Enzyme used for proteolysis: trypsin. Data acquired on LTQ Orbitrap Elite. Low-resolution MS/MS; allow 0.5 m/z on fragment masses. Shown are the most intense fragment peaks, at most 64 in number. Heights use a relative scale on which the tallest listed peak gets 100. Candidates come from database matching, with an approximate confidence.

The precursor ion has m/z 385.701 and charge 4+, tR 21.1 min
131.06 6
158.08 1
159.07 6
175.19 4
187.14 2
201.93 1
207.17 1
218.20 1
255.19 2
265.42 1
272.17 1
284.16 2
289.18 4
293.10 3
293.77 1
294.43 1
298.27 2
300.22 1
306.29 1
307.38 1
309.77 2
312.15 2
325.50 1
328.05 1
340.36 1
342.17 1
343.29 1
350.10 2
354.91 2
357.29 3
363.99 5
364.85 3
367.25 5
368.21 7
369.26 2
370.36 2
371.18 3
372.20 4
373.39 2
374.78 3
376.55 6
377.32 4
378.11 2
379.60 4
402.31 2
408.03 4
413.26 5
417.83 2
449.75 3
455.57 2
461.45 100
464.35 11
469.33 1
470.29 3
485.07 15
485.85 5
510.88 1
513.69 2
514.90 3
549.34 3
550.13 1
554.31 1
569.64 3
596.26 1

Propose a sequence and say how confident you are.
SAFHAVLAC(cam)AVTHR, firm, 99%

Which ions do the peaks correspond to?
131.06 a2; 159.07 b2; 175.19 y1; 413.26 y3; 461.45 y12³⁺; 464.35 y8²⁺; 485.07 y13³⁺; 549.34 y10²⁺

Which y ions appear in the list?
y1, y3, y8, y10, y12 and y13.

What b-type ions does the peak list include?
b2.